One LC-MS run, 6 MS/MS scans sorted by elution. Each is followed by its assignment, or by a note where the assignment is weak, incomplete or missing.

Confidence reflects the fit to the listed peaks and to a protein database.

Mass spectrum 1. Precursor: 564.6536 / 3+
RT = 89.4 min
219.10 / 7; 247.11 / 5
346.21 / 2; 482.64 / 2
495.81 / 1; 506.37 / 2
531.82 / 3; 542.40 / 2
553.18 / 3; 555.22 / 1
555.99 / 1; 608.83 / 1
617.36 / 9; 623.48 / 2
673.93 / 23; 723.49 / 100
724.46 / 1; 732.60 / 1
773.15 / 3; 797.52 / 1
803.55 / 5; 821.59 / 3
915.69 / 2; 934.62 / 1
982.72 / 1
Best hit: FVVIQDQALR[+10.0083]DELK[+8.0142]
ID confidence: probable
Runners-up: n/a
Identified fragments:
219.10 / 7 <a2>; 247.11 / 5 <b2>
346.21 / 2 <unassigned>; 482.64 / 2 <y12+++>
495.81 / 1 <unassigned>; 506.37 / 2 <unassigned>
531.82 / 3 <unassigned>; 542.40 / 2 <unassigned>
553.18 / 3 <y9++>; 555.22 / 1 <unassigned>
555.99 / 1 <unassigned>; 608.83 / 1 <unassigned>
617.36 / 9 <y10++>; 623.48 / 2 <unassigned>
673.93 / 23 <y11++>; 723.49 / 100 <y12++>
724.46 / 1 <unassigned>; 732.60 / 1 <unassigned>
773.15 / 3 <y13++>; 797.52 / 1 <unassigned>
803.55 / 5 <unassigned>; 821.59 / 3 <unassigned>
915.69 / 2 <unassigned>; 934.62 / 1 <unassigned>
982.72 / 1 <unassigned>

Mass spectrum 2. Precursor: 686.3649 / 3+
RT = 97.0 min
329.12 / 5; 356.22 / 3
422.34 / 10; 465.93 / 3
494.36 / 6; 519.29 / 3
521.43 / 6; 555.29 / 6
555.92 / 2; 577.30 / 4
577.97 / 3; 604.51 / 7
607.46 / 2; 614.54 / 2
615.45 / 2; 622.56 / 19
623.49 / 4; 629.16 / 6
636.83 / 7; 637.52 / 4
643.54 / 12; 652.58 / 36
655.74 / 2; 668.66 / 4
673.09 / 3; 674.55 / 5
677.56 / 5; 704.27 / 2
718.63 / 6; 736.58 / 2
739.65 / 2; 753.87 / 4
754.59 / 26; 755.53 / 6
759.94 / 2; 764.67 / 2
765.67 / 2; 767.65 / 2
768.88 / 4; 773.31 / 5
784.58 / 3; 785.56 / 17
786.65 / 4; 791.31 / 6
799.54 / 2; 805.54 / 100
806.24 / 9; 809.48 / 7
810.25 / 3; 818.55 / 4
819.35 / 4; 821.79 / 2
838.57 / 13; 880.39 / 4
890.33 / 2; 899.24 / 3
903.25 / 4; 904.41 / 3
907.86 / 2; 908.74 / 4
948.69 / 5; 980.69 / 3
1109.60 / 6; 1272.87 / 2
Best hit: FLK[+8.0142]EEVPEEYYTVPLGK[+8.0142]
ID confidence: confident
Runners-up: n/a
Identified fragments:
329.12 / 5 <unassigned>; 356.22 / 3 <unassigned>
422.34 / 10 <y4>; 465.93 / 3 <unassigned>
494.36 / 6 <unassigned>; 519.29 / 3 <unassigned>
521.43 / 6 <y5>; 555.29 / 6 <unassigned>
555.92 / 2 <unassigned>; 577.30 / 4 <unassigned>
577.97 / 3 <unassigned>; 604.51 / 7 <unassigned>
607.46 / 2 <unassigned>; 614.54 / 2 <unassigned>
615.45 / 2 <unassigned>; 622.56 / 19 <y6>
623.49 / 4 <y6 isotope>; 629.16 / 6 <unassigned>
636.83 / 7 <unassigned>; 637.52 / 4 <unassigned>
643.54 / 12 <y11-H2O++>; 652.58 / 36 <y11++>
655.74 / 2 <unassigned>; 668.66 / 4 <unassigned>
673.09 / 3 <unassigned>; 674.55 / 5 <unassigned>
677.56 / 5 <unassigned>; 704.27 / 2 <unassigned>
718.63 / 6 <unassigned>; 736.58 / 2 <unassigned>
739.65 / 2 <unassigned>; 753.87 / 4 <unassigned>
754.59 / 26 <b6>; 755.53 / 6 <b6 isotope>
759.94 / 2 <unassigned>; 764.67 / 2 <unassigned>
765.67 / 2 <unassigned>; 767.65 / 2 <unassigned>
768.88 / 4 <unassigned>; 773.31 / 5 <unassigned>
784.58 / 3 <unassigned>; 785.56 / 17 <y7>
786.65 / 4 <y7 isotope>; 791.31 / 6 <unassigned>
799.54 / 2 <unassigned>; 805.54 / 100 <unassigned>
806.24 / 9 <unassigned>; 809.48 / 7 <unassigned>
810.25 / 3 <unassigned>; 818.55 / 4 <b13++>
819.35 / 4 <unassigned>; 821.79 / 2 <unassigned>
838.57 / 13 <unassigned>; 880.39 / 4 <unassigned>
890.33 / 2 <unassigned>; 899.24 / 3 <y15++>
903.25 / 4 <unassigned>; 904.41 / 3 <unassigned>
907.86 / 2 <unassigned>; 908.74 / 4 <unassigned>
948.69 / 5 <y8>; 980.69 / 3 <b8>
1109.60 / 6 <b9>; 1272.87 / 2 <unassigned>

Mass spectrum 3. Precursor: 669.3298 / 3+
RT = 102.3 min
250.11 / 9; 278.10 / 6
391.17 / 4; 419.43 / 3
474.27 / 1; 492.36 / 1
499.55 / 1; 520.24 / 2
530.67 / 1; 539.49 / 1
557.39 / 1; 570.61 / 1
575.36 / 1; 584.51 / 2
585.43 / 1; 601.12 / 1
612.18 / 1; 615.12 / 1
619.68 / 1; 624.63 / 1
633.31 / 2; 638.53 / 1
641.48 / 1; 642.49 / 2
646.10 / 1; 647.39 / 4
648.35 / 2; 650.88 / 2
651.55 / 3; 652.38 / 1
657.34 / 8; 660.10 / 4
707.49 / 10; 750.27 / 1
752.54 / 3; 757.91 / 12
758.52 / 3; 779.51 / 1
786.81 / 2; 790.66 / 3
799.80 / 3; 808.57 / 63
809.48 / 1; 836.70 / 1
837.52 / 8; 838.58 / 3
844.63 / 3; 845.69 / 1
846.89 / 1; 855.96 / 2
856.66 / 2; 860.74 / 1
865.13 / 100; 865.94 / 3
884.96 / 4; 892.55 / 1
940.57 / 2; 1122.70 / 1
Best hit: [+57.0215]-GYITTAYENVPLWHER
ID confidence: unlikely
Runners-up: n/a
Identified fragments:
250.11 / 9 <a2>; 278.10 / 6 <b2>
391.17 / 4 <b3>; 419.43 / 3 <y6++>
474.27 / 1 <unassigned>; 492.36 / 1 <unassigned>
499.55 / 1 <unassigned>; 520.24 / 2 <unassigned>
530.67 / 1 <unassigned>; 539.49 / 1 <unassigned>
557.39 / 1 <unassigned>; 570.61 / 1 <unassigned>
575.36 / 1 <unassigned>; 584.51 / 2 <unassigned>
585.43 / 1 <unassigned>; 601.12 / 1 <unassigned>
612.18 / 1 <unassigned>; 615.12 / 1 <unassigned>
619.68 / 1 <unassigned>; 624.63 / 1 <unassigned>
633.31 / 2 <unassigned>; 638.53 / 1 <unassigned>
641.48 / 1 <unassigned>; 642.49 / 2 <unassigned>
646.10 / 1 <unassigned>; 647.39 / 4 <unassigned>
648.35 / 2 <unassigned>; 650.88 / 2 <unassigned>
651.55 / 3 <unassigned>; 652.38 / 1 <unassigned>
657.34 / 8 <unassigned>; 660.10 / 4 <unassigned>
707.49 / 10 <y11++>; 750.27 / 1 <unassigned>
752.54 / 3 <unassigned>; 757.91 / 12 <y12++>
758.52 / 3 <unassigned>; 779.51 / 1 <unassigned>
786.81 / 2 <unassigned>; 790.66 / 3 <unassigned>
799.80 / 3 <unassigned>; 808.57 / 63 <y13++>
809.48 / 1 <unassigned>; 836.70 / 1 <unassigned>
837.52 / 8 <y6>; 838.58 / 3 <y6 isotope>
844.63 / 3 <unassigned>; 845.69 / 1 <unassigned>
846.89 / 1 <unassigned>; 855.96 / 2 <y14-H2O++>
856.66 / 2 <unassigned>; 860.74 / 1 <unassigned>
865.13 / 100 <y14++>; 865.94 / 3 <unassigned>
884.96 / 4 <unassigned>; 892.55 / 1 <unassigned>
940.57 / 2 <unassigned>; 1122.70 / 1 <unassigned>

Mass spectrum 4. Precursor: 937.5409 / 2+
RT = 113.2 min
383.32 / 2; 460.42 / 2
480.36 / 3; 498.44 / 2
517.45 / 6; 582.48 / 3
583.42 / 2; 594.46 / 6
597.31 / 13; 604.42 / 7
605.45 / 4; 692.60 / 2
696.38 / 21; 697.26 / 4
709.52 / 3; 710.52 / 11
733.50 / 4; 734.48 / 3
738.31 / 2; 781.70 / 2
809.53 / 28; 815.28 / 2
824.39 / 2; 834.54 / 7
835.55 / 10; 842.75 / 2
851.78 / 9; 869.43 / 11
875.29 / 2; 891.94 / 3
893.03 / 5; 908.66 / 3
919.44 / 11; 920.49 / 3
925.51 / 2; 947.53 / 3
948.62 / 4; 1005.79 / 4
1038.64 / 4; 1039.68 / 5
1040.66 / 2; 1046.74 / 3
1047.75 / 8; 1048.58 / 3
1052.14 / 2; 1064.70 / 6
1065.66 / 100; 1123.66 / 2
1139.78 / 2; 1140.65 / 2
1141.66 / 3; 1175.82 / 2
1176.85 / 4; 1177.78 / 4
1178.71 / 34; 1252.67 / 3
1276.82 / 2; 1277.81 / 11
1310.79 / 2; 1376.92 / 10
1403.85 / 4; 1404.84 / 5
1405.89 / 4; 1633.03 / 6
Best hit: AIVDVVVIPVGTEGPSVSK[+8.0142]
ID confidence: probable
Runners-up: n/a
Identified fragments:
383.32 / 2 <unassigned>; 460.42 / 2 <unassigned>
480.36 / 3 <b5-H2O>; 498.44 / 2 <b5>
517.45 / 6 <unassigned>; 582.48 / 3 <y6>
583.42 / 2 <unassigned>; 594.46 / 6 <unassigned>
597.31 / 13 <b6>; 604.42 / 7 <unassigned>
605.45 / 4 <unassigned>; 692.60 / 2 <unassigned>
696.38 / 21 <b7>; 697.26 / 4 <b7 isotope>
709.52 / 3 <unassigned>; 710.52 / 11 <unassigned>
733.50 / 4 <unassigned>; 734.48 / 3 <unassigned>
738.31 / 2 <unassigned>; 781.70 / 2 <a8>
809.53 / 28 <b8>; 815.28 / 2 <unassigned>
824.39 / 2 <unassigned>; 834.54 / 7 <unassigned>
835.55 / 10 <unassigned>; 842.75 / 2 <unassigned>
851.78 / 9 <unassigned>; 869.43 / 11 <y9>
875.29 / 2 <unassigned>; 891.94 / 3 <unassigned>
893.03 / 5 <unassigned>; 908.66 / 3 <unassigned>
919.44 / 11 <unassigned>; 920.49 / 3 <unassigned>
925.51 / 2 <unassigned>; 947.53 / 3 <unassigned>
948.62 / 4 <unassigned>; 1005.79 / 4 <b10>
1038.64 / 4 <unassigned>; 1039.68 / 5 <unassigned>
1040.66 / 2 <unassigned>; 1046.74 / 3 <unassigned>
1047.75 / 8 <y11-H2O>; 1048.58 / 3 <unassigned>
1052.14 / 2 <unassigned>; 1064.70 / 6 <unassigned>
1065.66 / 100 <y11>; 1123.66 / 2 <unassigned>
1139.78 / 2 <unassigned>; 1140.65 / 2 <unassigned>
1141.66 / 3 <unassigned>; 1175.82 / 2 <unassigned>
1176.85 / 4 <unassigned>; 1177.78 / 4 <unassigned>
1178.71 / 34 <y12>; 1252.67 / 3 <unassigned>
1276.82 / 2 <unassigned>; 1277.81 / 11 <y13>
1310.79 / 2 <unassigned>; 1376.92 / 10 <y14>
1403.85 / 4 <unassigned>; 1404.84 / 5 <unassigned>
1405.89 / 4 <unassigned>; 1633.03 / 6 <b17>

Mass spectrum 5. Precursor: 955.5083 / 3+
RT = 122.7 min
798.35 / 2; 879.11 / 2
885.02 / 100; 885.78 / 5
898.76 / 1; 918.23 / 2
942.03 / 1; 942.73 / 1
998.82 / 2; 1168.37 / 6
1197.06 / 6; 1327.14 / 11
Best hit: IVPYGPIEISPAAQGVHYGQSVFEGLK[+8.0142]
ID confidence: possible
Runners-up: n/a
Identified fragments:
798.35 / 2 <unassigned>; 879.11 / 2 <unassigned>
885.02 / 100 <y25+++>; 885.78 / 5 <unassigned>
898.76 / 1 <unassigned>; 918.23 / 2 <unassigned>
942.03 / 1 <unassigned>; 942.73 / 1 <unassigned>
998.82 / 2 <y19++>; 1168.37 / 6 <y22++>
1197.06 / 6 <unassigned>; 1327.14 / 11 <y25++>

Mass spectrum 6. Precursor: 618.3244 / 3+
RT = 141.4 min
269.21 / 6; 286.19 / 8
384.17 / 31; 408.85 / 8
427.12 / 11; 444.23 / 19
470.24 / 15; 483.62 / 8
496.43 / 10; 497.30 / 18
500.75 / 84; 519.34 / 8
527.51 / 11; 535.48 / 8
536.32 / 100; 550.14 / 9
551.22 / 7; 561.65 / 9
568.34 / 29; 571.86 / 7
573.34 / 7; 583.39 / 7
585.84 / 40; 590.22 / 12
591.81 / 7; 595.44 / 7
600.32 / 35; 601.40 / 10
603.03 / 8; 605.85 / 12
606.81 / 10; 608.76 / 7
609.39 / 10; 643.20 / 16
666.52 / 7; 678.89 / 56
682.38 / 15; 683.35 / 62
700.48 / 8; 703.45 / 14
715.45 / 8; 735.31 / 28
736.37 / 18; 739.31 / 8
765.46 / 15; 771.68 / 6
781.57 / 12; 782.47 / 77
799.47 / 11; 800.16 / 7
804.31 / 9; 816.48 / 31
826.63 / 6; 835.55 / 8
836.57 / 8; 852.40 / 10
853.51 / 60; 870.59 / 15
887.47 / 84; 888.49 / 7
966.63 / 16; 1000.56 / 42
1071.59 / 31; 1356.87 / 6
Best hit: MNSQELLAIAVDAIDNK[+8.0142]
ID confidence: confident
Runners-up: n/a
Identified fragments:
269.21 / 6 <y2>; 286.19 / 8 <unassigned>
384.17 / 31 <y3>; 408.85 / 8 <b7++>
427.12 / 11 <y8++>; 444.23 / 19 <b8++ or b4-NH3>
470.24 / 15 <unassigned>; 483.62 / 8 <y9++>
496.43 / 10 <unassigned>; 497.30 / 18 <y4>
500.75 / 84 <b9++>; 519.34 / 8 <y10++>
527.51 / 11 <b10-H2O++>; 535.48 / 8 <unassigned>
536.32 / 100 <b10++>; 550.14 / 9 <unassigned>
551.22 / 7 <unassigned>; 561.65 / 9 <unassigned>
568.34 / 29 <y5>; 571.86 / 7 <unassigned>
573.34 / 7 <b5-NH3>; 583.39 / 7 <unassigned>
585.84 / 40 <b11++>; 590.22 / 12 <b5>
591.81 / 7 <unassigned>; 595.44 / 7 <unassigned>
600.32 / 35 <unassigned>; 601.40 / 10 <unassigned>
603.03 / 8 <unassigned>; 605.85 / 12 <unassigned>
606.81 / 10 <unassigned>; 608.76 / 7 <unassigned>
609.39 / 10 <unassigned>; 643.20 / 16 <b12++>
666.52 / 7 <unassigned>; 678.89 / 56 <b13++>
682.38 / 15 <unassigned>; 683.35 / 62 <y6>
700.48 / 8 <unassigned>; 703.45 / 14 <b6>
715.45 / 8 <unassigned>; 735.31 / 28 <b14++>
736.37 / 18 <unassigned>; 739.31 / 8 <unassigned>
765.46 / 15 <y7-NH3>; 771.68 / 6 <unassigned>
781.57 / 12 <unassigned>; 782.47 / 77 <y7>
799.47 / 11 <b7-NH3>; 800.16 / 7 <unassigned>
804.31 / 9 <y15++>; 816.48 / 31 <b7>
826.63 / 6 <unassigned>; 835.55 / 8 <y8-H2O>
836.57 / 8 <unassigned>; 852.40 / 10 <unassigned>
853.51 / 60 <y8>; 870.59 / 15 <unassigned>
887.47 / 84 <b8>; 888.49 / 7 <b8 isotope>
966.63 / 16 <y9>; 1000.56 / 42 <b9>
1071.59 / 31 <b10>; 1356.87 / 6 <b13>

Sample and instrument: Taxon: Staphylococcus aureus subsp. aureus str. Newman. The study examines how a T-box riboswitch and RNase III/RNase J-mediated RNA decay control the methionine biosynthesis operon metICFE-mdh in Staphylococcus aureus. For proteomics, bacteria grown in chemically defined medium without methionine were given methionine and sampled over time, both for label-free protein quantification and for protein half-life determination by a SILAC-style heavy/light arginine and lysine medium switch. For digestion, trypsin was used. Acquired with CID fragmentation. The fragment scans are low resolution (about ±0.5 m/z).